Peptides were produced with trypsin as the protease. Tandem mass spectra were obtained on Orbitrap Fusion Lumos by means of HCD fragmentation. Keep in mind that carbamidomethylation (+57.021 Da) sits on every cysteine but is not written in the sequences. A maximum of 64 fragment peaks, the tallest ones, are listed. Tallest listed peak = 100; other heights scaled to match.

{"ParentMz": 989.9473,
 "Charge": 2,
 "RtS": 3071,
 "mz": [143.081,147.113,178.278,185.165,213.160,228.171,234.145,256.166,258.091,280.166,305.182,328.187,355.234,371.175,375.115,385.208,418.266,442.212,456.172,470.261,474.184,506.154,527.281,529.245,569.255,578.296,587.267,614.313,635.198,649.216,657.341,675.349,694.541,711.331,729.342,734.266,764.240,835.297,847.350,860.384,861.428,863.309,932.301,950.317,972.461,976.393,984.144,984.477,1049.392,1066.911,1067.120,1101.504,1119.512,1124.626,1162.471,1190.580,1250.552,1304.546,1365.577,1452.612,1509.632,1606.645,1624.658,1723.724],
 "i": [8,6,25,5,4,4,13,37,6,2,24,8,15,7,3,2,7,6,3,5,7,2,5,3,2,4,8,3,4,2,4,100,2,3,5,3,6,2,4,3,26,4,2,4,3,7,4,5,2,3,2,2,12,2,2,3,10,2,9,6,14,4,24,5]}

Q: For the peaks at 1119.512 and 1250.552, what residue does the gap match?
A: The interval measures 131.040 and matches methionine (M), residue mass 131.040.

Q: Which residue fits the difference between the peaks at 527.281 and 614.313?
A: The gap comes to 87.032. The residue that fits is serine (S), residue mass 87.032.

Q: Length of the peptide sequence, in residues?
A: The peptide has 17 residues.

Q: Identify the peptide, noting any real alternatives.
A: [Carbamyl]-VIVDGSDMEEWPCIASK
Confidence: good, 85%

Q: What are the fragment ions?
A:
143.08 → b1
147.11 → y1
185.17 → int IV-CO
213.16 → int IV
228.17 → a2
234.15 → y2
256.17 → b2
258.09 → int PC
305.18 → y3
328.19 → int IVD
355.23 → b3
371.18 → int PCI
375.12 → int DGSD
385.21 → int IVDG
418.27 → y4
442.21 → int PCIA
470.26 → b4
527.28 → b5
529.25 → int PCIAS
578.30 → y5
614.31 → b6
657.34 → y6-H2O
675.35 → y6
711.33 → b7-H2O
729.34 → b7
860.38 → b8
861.43 → y7
972.46 → y8-H2O
1101.50 → y9-H2O
1119.51 → y9
1250.55 → y10
1304.55 → b11
1365.58 → y11
1452.61 → y12
1509.63 → y13
1606.65 → y14-H2O
1624.66 → y14
1723.72 → y15